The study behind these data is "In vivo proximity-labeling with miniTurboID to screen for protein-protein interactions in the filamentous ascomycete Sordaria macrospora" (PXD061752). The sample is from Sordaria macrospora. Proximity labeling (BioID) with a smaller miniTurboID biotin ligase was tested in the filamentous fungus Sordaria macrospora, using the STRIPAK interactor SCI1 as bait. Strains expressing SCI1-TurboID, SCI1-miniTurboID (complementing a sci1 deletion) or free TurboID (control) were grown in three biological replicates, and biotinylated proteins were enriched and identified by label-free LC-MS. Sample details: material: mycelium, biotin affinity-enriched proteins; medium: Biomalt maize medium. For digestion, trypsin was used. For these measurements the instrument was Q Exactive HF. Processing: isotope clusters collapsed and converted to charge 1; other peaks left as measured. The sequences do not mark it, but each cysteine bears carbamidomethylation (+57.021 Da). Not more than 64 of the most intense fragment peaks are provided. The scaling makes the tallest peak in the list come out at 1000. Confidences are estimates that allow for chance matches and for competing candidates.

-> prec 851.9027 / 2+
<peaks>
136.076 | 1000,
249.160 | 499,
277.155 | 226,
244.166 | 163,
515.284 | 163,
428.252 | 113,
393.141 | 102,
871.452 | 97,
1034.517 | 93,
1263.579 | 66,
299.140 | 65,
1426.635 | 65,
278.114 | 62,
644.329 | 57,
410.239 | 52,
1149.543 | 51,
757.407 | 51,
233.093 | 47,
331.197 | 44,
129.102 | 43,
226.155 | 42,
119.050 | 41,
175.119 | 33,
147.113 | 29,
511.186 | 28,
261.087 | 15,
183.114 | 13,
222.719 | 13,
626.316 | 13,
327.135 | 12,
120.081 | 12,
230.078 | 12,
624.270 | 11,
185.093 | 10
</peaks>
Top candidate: LYYNDYNLESPSPK [very high, 99%]
Mods: none
Molecular formula: C78H111N17O26
Calculated mass: 1701.7886 Da
Share of listed intensity explained: 94%
Bond coverage: 12 of 13
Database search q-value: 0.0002
Species: Sordaria macrospora
Observed mass: 1701.791 Da
Order not shown by the fragments: L1-Y2
Fragment matches: 136.076: imm. Y; 249.160: a2; 277.155: b2; 244.166: y2; 515.284: y5; 428.252: y4; 393.141: int YND; 871.452: y8; 1034.517: y9; 1263.579: y11; 299.140: int YY-CO; 1426.635: y12; 278.114: int YN; 644.329: y6; 410.239: y4-H2O; 1149.543: y10; 757.407: y7; 331.197: y3; 129.102: y1-H2O; 226.155: y2-H2O; 147.113: y1; 626.316: y6-H2O; 327.135: int YY; 230.078: int ND; 185.093: int SP